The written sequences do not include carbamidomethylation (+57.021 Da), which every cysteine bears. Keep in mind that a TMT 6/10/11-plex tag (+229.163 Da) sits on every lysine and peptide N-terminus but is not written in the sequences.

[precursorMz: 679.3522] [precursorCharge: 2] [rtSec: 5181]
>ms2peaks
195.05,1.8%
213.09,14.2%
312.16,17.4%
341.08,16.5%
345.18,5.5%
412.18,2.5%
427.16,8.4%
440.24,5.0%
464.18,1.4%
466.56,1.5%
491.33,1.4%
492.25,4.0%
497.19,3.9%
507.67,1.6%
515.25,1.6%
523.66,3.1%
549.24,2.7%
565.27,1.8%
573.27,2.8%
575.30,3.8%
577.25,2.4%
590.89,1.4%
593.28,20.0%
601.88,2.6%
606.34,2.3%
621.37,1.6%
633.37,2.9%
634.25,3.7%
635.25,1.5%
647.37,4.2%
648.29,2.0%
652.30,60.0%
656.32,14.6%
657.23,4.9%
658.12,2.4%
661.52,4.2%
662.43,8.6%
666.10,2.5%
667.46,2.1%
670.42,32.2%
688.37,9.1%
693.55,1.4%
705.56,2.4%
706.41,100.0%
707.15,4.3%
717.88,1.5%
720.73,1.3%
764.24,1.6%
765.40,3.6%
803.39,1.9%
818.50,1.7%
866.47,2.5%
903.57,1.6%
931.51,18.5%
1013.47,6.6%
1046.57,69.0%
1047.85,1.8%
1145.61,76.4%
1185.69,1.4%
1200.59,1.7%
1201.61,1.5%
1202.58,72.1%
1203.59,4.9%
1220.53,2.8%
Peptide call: DFTLPQDVGH
Probability: 0.99
Mass error: +1.6 ppm
Explained intensity: 80%
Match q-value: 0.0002
Protein: tRNA-splicing endonuclease subunit Sen54 (TSEN54, Q7Z6J9)
Protein's organism: Homo sapiens
Measured neutral mass: 1356.690 Da
Stretches of unproven order: P5-Q6
Peak identities:
y2 213.09
y3 312.16
b1 345.18
y4 427.16
b2 492.25
b3-H2O 575.30
b3 593.28
y6-H2O 634.25
y6 652.30
parent-H2O++ 670.42
b4-H2O 688.37
b4 706.41
y7 765.40
y8 866.47
b6 931.51
y9 1013.47
b7 1046.57
b8 1145.61
b9 1202.58
b9 isotope 1203.59

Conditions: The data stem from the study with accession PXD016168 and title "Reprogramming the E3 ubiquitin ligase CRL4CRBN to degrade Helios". In terms of species, the sample is from Homo sapiens. The sample: run type: fraction series; strain: Jurkat; material: cells; health: T-cell acute lymphoblastic leukemia cell line; time: 4 hours; tmt channels: vehicle (DMSO) x3, ALV1 1 µM, ALV2 1 µM; fraction: 7. Digestion protease: trypsin. The measurements used Orbitrap Fusion Lumos as the mass spectrometer and CID for fragmentation. Fragment m/z values are accurate only to about 0.5.